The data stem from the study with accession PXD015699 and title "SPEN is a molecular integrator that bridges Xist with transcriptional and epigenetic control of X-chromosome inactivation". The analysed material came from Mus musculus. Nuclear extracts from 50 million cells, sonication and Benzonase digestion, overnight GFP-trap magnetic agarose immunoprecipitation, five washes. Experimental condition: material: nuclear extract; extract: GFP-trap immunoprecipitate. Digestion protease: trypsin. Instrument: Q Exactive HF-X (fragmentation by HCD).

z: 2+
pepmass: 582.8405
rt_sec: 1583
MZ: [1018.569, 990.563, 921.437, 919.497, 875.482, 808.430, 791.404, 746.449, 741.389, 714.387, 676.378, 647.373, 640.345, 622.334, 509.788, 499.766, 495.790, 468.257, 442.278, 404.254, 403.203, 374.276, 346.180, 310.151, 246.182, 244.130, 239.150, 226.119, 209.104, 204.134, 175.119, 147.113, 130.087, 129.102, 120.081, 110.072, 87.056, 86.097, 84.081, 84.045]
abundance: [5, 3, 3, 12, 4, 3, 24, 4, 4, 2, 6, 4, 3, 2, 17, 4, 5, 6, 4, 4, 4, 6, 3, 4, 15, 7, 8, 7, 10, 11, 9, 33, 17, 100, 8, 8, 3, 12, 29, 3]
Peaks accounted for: 147.113 y1+, 246.182 y2+, 374.276 y3+, 442.278 b4+, 676.378 b6+, 791.404 b7+, 919.497 b8+, 1018.569 b9+, 509.788 b9++, 129.102 y1-H2O+, 130.087 y1-NH3+, 990.563 y9-H2O+, 495.790 y9-H2O++, 84.081 immonium K-NH3, 120.081 immonium F
Leading candidate: RSVVSFDKVK
Match confidence: 99%
Alternatives: none close
Chemical formula: C52H89N15O15 | Monoisotopic mass: 1163.6663 Da | Error: +0.2 ppm | Cleavages seen: 5 of 9 | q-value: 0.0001 | Protein: Scaffold attachment factor B1 (Safb, D3YXK2) | Location: 622-631 | Organism: Mus musculus | Order taken from the database: R1-V4, S5-F6
Another precursor seems to contribute: VRPDATTKEVKDSLGK (3+), giving 204.134 y2+, 404.254 y4+, 468.257 b4+, 640.345 b6+, 647.373 y6+, 741.389 b7+, 875.482 y8+